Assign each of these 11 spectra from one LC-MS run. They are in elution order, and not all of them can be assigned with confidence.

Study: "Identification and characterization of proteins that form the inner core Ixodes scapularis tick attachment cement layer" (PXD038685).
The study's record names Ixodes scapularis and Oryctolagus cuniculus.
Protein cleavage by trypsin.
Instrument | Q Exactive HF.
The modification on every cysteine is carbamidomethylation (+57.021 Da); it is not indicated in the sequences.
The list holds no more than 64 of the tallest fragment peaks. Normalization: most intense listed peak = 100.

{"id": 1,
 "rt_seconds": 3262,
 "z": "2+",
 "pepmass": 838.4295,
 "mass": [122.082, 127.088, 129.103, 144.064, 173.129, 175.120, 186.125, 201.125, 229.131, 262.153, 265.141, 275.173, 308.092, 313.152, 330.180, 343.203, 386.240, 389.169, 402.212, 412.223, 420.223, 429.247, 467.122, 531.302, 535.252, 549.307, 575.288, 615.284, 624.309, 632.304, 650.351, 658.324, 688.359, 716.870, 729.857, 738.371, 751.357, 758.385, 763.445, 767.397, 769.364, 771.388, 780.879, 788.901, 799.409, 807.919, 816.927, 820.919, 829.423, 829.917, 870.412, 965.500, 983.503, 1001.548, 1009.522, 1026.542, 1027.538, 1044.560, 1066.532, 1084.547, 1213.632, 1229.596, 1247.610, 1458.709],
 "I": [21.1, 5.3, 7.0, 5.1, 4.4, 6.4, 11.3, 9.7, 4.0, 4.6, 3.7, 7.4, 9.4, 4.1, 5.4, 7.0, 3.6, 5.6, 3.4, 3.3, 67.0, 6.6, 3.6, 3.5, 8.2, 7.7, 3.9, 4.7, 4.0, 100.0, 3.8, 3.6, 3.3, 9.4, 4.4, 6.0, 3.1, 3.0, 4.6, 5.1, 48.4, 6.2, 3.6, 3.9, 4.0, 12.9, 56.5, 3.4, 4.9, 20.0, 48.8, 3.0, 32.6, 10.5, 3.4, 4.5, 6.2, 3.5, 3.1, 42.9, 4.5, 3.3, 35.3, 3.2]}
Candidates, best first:
1. VTGK(+43.01)YTLTHPDGTSR - more likely than not
2. (+43.01)-VTGKYTLTHPDGTSR - less likely
Same sequence; the site is what is uncertain.
What each peak is under the best match:
173.129,a(2)
175.120,y(1)
201.125,b(2)
229.131,int GK(+43.01)
262.153,y(2)
330.180,int TGK(+43.01)
402.212,y(4)-18
412.223,b(4)-17
420.223,y(4)
429.247,b(4)
535.252,y(5)
549.307,int K(+43.01)YTL
575.288,b(5)-17
615.284,y(6)-17
624.309,y(11)(2+)
632.304,y(6)
729.857,y(13)-17(2+)
738.371,y(13)(2+)
751.357,y(7)-18
769.364,y(7)
788.901,y(14)(2+)
829.423,precursor-18(2+)
829.917,precursor-17(2+)
870.412,y(8)
983.503,y(9)
1026.542,b(9)-18
1027.538,b(9)-17
1044.560,b(9)
1066.532,y(10)-18
1084.547,y(10)
1229.596,y(11)-18
1247.610,y(11)
1458.709,y(13)-17

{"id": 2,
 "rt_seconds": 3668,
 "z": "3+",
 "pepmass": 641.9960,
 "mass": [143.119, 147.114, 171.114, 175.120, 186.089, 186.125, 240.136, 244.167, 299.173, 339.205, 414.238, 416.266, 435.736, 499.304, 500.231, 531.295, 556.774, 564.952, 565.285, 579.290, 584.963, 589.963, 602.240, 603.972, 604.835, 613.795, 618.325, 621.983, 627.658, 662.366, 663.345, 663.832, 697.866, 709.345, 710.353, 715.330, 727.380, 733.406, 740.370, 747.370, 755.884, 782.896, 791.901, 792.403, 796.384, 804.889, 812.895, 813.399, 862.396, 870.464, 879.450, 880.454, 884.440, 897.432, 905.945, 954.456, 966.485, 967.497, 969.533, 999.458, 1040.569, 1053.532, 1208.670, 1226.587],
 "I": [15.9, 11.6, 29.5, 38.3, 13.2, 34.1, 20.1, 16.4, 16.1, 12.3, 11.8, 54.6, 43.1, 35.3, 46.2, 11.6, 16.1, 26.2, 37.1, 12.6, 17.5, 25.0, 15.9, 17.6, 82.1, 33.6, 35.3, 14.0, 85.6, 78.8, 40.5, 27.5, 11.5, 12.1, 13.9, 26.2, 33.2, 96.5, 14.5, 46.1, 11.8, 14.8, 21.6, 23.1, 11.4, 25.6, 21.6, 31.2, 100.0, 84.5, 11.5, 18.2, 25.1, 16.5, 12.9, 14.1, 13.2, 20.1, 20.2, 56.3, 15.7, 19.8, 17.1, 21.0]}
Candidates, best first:
1. IGKDDADPAAVHAYGPGLR isolated at M+1 - highly likely
Elemental formula: C84H131N25O27
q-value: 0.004
From protein: Uncharacterized protein (IscW_ISCW022060, B7QB85)
Position in protein: 611-629
What each peak is:
143.119,a(2)
171.114,b(2)
175.120,y(1)
240.136,int PAA
339.205,int PAAV
414.238,b(4)
435.736,y(8)(2+)
499.304,y(5)
584.963,y(17)(3+)
603.972,y(18)(3+)
604.835,y(12)(2+)
662.366,y(6)
697.866,y(14)(2+)
715.330,b(7)
733.406,y(7)
812.895,y(16)(2+)
813.399,y(16)(2+) iso1
870.464,y(8)
954.456,b(10)
969.533,y(9)
1040.569,y(10)
1053.532,b(11)
1208.670,y(12)

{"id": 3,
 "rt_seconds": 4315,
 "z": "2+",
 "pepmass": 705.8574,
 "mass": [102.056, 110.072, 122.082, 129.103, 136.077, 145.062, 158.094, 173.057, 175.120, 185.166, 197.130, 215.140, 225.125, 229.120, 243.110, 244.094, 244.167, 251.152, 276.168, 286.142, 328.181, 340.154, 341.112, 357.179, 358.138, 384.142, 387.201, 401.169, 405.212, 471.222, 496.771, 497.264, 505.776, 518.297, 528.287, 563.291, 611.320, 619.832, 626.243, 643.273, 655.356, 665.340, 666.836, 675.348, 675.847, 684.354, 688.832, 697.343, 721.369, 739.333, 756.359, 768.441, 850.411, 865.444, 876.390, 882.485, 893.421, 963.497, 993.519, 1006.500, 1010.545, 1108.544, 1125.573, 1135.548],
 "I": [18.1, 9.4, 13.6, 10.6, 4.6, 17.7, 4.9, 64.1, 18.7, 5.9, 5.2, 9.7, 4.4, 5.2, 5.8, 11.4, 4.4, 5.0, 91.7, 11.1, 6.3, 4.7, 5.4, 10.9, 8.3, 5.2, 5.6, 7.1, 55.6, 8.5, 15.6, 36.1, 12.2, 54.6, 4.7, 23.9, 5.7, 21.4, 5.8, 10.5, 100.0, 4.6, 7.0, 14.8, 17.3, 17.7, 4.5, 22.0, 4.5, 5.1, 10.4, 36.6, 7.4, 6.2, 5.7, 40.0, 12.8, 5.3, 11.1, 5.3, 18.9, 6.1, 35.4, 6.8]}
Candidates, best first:
1. (+43.01)-EIDQNLHIETR - highly likely
Elemental formula: C58H95N19O22
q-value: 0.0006
What each peak is:
102.056,immonium E
110.072,immonium H
145.062,a(1)
158.094,y(1)-17
173.057,b(1)
175.120,y(1)
229.120,int ID
243.110,int QN
244.094,int DQ
251.152,int LH
276.168,y(2)
286.142,b(2)
328.181,y(5)(2+)
357.179,int IDQ
358.138,int DQN
387.201,y(3)-18
401.169,b(3)
405.212,y(3)
471.222,int IDQN
496.771,y(8)-18(2+)
497.264,y(8)-17(2+)
505.776,y(8)(2+)
518.297,y(4)
563.291,y(9)(2+)
611.320,y(10)-17(2+)
619.832,y(10)(2+)
626.243,b(5)-17
643.273,b(5)
655.356,y(5)
697.343,precursor-17(2+)
739.333,b(6)-17
756.359,b(6)
768.441,y(6)
876.390,b(7)-17
882.485,y(7)
893.421,b(7)
993.519,y(8)-17
1006.500,b(8)
1010.545,y(8)
1108.544,y(9)-17
1125.573,y(9)
1135.548,b(9)

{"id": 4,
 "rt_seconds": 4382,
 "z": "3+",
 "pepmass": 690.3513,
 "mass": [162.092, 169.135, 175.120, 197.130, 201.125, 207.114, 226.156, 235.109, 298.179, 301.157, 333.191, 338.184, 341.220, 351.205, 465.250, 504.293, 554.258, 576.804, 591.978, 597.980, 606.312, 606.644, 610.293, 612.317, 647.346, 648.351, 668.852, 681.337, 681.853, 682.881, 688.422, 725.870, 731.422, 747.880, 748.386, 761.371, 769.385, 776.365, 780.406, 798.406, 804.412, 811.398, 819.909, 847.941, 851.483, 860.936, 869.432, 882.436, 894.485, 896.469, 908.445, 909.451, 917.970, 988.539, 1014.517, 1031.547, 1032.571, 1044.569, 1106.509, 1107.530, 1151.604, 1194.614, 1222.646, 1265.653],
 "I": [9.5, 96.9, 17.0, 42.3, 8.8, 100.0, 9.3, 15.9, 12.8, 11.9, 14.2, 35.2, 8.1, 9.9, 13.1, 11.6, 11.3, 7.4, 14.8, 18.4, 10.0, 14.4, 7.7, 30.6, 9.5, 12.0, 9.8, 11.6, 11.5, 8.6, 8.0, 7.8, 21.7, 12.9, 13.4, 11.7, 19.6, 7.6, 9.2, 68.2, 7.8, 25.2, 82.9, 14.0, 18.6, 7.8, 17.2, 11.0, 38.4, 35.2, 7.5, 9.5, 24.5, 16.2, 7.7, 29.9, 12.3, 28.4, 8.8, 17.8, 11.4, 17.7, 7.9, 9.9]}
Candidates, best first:
1. SFPVTSNAAYHYNIK(+43.01)GTR - highly likely
Elemental formula: C92H137N27O28
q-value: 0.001
From protein: Putative vitellogenin-1 (A0A4D5RGV6)
Position in protein: 240-257
What each peak is:
175.120,y(1)
207.114,a(2)
235.109,b(2)
298.179,int PVT
333.191,y(3)
504.293,y(4)
612.317,y(16)(3+)
668.852,y(11)(2+)
725.870,y(12)(2+)
731.422,y(6)
769.385,y(13)(2+)
811.398,y(14)-17(2+)
819.909,y(14)(2+)
860.936,y(15)-17(2+)
894.485,y(7)
909.451,y(16)-17(2+)
917.970,y(16)(2+)
1014.517,y(8)-17
1031.547,y(8)
1194.614,y(9)
1265.653,y(10)

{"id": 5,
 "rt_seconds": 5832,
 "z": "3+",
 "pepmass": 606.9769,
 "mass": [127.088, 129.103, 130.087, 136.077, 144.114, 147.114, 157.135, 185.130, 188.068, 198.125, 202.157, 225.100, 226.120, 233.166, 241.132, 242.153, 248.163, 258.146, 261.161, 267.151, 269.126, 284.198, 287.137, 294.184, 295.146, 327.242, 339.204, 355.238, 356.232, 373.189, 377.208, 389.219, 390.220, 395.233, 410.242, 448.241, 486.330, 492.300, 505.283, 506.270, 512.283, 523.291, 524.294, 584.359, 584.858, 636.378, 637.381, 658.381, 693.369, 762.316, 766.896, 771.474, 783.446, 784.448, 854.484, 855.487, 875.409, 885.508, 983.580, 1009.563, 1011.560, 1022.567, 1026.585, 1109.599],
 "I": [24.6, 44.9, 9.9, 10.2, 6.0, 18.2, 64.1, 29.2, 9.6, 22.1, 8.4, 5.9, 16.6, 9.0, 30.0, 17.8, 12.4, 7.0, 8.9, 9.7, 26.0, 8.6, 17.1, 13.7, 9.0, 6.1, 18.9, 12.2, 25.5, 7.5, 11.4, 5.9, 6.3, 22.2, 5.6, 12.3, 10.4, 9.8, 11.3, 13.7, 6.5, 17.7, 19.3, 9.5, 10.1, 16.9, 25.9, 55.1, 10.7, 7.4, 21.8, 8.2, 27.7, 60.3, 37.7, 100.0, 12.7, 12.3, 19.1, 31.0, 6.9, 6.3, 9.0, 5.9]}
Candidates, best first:
1. (+43.01)-GSVFFESHNLPLATEK - more likely than not
What each peak is:
129.103,y(1)-18
130.087,y(1)-17
147.114,y(1)
188.068,b(2)
258.146,y(2)-18
269.126,b(3)-18
287.137,b(3)
377.208,y(3)
448.241,y(4)
658.381,y(6)
693.369,y(12)(2+)
766.896,y(13)(2+)
771.474,y(7)
885.508,y(8)
1022.567,y(9)
1109.599,y(10)

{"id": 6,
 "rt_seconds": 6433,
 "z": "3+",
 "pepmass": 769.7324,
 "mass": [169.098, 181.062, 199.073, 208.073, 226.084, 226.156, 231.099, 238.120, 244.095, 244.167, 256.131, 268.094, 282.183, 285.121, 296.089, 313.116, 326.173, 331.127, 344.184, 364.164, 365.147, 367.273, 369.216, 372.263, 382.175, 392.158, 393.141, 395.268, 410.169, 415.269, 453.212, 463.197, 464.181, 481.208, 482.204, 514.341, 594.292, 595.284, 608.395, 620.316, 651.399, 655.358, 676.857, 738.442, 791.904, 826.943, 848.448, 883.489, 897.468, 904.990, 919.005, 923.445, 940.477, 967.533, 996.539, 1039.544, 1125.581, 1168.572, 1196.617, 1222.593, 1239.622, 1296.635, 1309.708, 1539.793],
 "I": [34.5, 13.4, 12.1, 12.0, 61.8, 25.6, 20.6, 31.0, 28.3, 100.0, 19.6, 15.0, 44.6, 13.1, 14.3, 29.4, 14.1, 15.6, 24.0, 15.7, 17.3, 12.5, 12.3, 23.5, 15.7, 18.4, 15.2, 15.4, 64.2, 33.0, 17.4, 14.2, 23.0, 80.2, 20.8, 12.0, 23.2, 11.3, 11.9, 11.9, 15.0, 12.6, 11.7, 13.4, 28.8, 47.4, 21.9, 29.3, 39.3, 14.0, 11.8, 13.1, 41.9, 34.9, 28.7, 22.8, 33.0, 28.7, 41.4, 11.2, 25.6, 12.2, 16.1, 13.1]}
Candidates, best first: none found

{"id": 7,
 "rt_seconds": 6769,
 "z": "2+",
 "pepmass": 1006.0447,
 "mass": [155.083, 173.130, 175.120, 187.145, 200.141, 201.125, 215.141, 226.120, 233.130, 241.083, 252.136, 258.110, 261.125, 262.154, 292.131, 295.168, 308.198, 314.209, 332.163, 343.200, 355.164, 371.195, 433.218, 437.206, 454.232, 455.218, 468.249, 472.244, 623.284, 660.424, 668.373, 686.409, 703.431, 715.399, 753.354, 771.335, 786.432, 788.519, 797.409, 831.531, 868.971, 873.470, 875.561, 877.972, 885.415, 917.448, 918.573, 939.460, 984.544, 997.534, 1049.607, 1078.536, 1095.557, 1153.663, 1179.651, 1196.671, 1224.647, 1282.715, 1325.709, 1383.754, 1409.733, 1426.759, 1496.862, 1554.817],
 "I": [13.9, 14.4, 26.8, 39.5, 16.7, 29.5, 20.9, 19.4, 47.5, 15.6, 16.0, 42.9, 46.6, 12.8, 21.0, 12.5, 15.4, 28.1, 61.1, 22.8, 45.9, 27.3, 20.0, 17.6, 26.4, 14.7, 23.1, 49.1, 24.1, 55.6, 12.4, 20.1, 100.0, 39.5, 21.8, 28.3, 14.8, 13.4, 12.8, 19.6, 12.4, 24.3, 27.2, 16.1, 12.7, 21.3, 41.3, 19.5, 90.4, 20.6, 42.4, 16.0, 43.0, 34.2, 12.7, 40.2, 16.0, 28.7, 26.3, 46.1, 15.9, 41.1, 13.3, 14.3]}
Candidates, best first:
1. TIQELTEFMSKPFK(+43.01)IR - about even
2. TIQELTEFMSK(+43.01)PFKIR - less likely
Same sequence; the site is what is uncertain.
From protein: Putative vitellogenin-1 (A0A4D5RGV6)
Position in protein: 94-109
What each peak is under the best match:
175.120,y(1)
187.145,a(2)
215.141,b(2)
343.200,b(3)
371.195,int IQE
454.232,b(4)-18
455.218,b(4)-17
472.244,b(4)
668.373,b(6)-18
686.409,y(5)-17
703.431,y(5)
797.409,b(7)-18
831.531,y(6)
997.534,precursor-17(2+)
1049.607,y(8)
1179.651,y(9)-17
1196.671,y(9)
1325.709,y(10)
1409.733,y(11)-17
1426.759,y(11)

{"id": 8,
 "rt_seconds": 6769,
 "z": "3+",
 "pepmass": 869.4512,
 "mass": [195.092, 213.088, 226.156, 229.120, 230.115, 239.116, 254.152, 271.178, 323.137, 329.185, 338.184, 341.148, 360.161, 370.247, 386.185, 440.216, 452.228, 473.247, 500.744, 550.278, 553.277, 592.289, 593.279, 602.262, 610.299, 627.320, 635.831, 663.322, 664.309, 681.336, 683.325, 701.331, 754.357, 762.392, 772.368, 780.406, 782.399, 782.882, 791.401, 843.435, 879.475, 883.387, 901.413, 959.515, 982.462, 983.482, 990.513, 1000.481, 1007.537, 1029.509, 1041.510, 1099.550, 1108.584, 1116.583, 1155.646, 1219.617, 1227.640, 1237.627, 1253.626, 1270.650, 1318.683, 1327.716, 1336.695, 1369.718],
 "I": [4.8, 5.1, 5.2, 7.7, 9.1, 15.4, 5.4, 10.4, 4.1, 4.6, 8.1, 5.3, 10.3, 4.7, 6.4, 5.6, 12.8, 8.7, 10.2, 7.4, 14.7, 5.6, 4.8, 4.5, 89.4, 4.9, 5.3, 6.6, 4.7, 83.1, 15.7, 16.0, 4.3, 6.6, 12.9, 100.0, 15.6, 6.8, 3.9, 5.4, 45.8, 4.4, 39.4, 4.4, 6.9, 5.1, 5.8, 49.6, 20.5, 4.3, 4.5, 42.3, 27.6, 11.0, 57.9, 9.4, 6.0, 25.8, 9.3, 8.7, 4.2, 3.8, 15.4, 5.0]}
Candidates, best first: unknown

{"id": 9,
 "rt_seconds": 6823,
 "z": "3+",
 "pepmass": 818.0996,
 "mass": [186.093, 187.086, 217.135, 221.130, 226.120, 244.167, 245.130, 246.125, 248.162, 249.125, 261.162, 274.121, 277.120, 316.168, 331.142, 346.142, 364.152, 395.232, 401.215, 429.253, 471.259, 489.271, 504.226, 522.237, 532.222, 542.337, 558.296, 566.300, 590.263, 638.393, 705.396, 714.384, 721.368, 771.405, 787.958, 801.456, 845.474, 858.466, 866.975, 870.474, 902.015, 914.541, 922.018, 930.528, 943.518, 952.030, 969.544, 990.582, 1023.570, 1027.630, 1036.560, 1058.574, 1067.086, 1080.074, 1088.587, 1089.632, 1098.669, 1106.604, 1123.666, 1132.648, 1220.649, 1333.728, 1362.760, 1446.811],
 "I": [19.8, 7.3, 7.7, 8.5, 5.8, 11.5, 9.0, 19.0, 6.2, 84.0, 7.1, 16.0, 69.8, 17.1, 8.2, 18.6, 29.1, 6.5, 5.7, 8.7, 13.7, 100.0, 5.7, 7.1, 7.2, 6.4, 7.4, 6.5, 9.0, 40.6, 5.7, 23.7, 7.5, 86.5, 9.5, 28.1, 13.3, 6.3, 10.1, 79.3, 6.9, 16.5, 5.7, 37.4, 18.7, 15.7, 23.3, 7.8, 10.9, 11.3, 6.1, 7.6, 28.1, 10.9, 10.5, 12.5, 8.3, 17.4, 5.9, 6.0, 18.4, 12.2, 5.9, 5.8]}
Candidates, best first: unassigned

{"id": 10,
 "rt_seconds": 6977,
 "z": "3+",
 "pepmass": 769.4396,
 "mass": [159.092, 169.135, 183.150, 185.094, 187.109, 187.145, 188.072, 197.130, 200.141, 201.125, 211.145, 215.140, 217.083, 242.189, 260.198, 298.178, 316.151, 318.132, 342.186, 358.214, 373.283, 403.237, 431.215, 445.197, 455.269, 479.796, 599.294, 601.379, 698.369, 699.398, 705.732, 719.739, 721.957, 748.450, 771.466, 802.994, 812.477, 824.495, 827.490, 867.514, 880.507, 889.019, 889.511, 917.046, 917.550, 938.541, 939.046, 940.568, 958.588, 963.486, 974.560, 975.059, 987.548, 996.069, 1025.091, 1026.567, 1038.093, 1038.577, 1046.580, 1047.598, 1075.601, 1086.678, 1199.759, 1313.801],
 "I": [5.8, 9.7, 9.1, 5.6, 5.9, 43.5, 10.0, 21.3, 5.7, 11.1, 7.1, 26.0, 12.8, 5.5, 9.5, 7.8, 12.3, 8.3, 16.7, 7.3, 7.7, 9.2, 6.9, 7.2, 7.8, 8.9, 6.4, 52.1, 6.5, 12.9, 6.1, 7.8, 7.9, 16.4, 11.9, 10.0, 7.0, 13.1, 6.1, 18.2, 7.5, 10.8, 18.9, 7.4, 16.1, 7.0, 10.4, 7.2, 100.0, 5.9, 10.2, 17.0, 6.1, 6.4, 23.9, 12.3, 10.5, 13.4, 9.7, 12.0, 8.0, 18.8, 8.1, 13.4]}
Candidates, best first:
1. LTTDVEYK(+43.01)NLKPLFPMLLK - highly likely
Elemental formula: C108H176N24O29S
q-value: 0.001
What each peak is:
183.150,int PL-28
187.145,y(3)(2+)
197.130,b(2)-18
211.145,int PL
215.140,b(2)
217.083,int TD
242.189,y(2)-18
260.198,y(2)
298.178,b(3)-18
316.151,int TDV
318.132,int TTD
342.186,int PML
358.214,int PLF
373.283,y(3)
431.215,b(4)
445.197,int TDVE
455.269,int PLFP
479.796,y(8)(2+)
601.379,y(5)
699.398,int PLFPML
748.450,y(6)
824.495,y(13)(2+)
880.507,y(14)-17(2+)
889.019,y(14)(2+)
938.541,y(15)(2+)
939.046,y(15)(2+) iso1
958.588,y(8)
987.548,y(16)-17(2+)
996.069,y(16)(2+)
1046.580,y(17)(2+)
1086.678,y(9)
1199.759,y(10)
1313.801,y(11)

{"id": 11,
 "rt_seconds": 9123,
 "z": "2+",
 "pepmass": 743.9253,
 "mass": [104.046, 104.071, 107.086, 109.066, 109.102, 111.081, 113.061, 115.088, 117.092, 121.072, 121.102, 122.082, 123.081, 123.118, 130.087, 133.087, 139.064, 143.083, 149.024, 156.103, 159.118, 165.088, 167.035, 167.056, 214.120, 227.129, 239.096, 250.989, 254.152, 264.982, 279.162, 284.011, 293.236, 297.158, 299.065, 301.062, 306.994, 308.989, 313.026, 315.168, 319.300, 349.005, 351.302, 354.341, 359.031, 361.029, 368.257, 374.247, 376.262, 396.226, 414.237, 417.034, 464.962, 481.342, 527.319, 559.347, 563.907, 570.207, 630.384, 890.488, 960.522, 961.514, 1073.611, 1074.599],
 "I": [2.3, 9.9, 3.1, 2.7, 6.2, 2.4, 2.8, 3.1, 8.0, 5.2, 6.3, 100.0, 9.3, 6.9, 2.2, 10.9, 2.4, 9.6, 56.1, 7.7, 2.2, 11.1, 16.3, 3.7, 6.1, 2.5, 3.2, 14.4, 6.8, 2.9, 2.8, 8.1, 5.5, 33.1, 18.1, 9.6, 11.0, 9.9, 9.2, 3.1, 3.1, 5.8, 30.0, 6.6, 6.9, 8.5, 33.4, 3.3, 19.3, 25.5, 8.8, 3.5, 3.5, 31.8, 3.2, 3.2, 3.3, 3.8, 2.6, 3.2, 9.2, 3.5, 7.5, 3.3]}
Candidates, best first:
1. (+43.01)-VATVIACVAGELLK - highly likely
Elemental formula: C65H115N17O20S
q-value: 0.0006
What each peak is:
115.088,a(1)
130.087,y(1)-17
143.083,b(1)
214.120,b(2)
297.158,b(3)-18
315.168,b(3)
396.226,b(4)-18
414.237,b(4)
527.319,b(5)
559.347,y(5)
630.384,y(6)
960.522,y(9)
1073.611,y(10)